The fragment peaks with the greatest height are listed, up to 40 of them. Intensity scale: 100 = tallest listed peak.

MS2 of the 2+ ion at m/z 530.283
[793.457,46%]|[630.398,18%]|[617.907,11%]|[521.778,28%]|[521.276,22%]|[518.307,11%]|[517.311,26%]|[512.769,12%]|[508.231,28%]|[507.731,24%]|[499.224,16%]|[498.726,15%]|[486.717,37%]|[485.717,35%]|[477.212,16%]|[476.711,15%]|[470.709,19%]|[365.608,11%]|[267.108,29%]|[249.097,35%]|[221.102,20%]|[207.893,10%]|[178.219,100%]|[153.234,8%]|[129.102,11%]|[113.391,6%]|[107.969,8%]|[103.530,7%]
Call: EHYLK[+114.0429]QK (fairly high); alternatively EHYLKQK[+114.0429] (very low)
Modified residues: a diglycine remnant of ubiquitin on K5 | Calculated mass: 1058.5509 Da | Bond coverage: 3 of 6 | Protein match: Cilia- and flagella-associated protein 36 (CFAP36, Q96G28) | Residues: 273-279 | Observed mass: 1058.551 Da
Labelled peaks, taking the likeliest candidate: y3 (517.311); y4 (630.398); y5 (793.457); b2 (267.108); y1-H2O (129.102); b2-H2O (249.097); precursor-H2O 2+ (521.276); precursor-NH3 2+ (521.778)

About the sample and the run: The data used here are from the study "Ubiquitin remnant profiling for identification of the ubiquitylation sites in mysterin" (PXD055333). organism=Homo sapiens. Sample details: strain: HEK293T; material: cells; genotype: mysterin wild type overexpression; extract: K-ε-GG ubiquitin remnant peptide enrichment. Protein digestion was performed with trypsin. Fragmentation by HCD; spectra measured on Orbitrap Fusion Lumos.